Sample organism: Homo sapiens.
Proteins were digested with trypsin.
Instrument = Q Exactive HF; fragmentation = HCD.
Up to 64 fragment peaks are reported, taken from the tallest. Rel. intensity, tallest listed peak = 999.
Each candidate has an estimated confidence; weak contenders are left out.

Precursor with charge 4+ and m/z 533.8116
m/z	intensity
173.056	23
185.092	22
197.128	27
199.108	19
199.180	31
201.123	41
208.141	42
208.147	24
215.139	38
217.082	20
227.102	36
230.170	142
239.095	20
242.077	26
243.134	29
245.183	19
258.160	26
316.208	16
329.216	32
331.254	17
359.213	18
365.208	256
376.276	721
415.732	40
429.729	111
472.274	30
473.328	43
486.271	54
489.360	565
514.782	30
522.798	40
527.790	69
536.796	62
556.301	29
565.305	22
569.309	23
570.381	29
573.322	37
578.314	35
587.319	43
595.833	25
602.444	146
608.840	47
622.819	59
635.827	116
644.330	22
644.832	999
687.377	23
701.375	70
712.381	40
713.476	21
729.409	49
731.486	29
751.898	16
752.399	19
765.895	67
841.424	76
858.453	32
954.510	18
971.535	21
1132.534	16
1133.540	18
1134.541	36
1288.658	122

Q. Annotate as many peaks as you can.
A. int LT-18 at 197.128 | int LT at 215.139 | int TD at 217.082 | tag ion at 230.170 | int EL at 243.134 | y2^2 at 245.183 | b2^2 at 258.160 | b1 at 359.213 | b4^2 at 365.208 | y1 at 376.276 | b5^2 at 429.729 | b6^2 at 486.271 | y2 at 489.360 | b7-18^2 at 527.790 | b7^2 at 536.796 | b8-18^2 at 578.314 | b8^2 at 587.319 | y3 at 602.444 | b9-18^2 at 635.827 | b9^2 at 644.832 | b10^2 at 701.375 | b4-17 at 712.381 | y4-18 at 713.476 | b4 at 729.409 | y4 at 731.486 | b11^2 at 765.895 | b5-17 at 841.424 | b5 at 858.453 | b6-17 at 954.510 | b6 at 971.535 | b9 at 1288.658

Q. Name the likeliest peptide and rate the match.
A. (+229.16)-ERVDELTTDLEILK(+229.16) [0.99]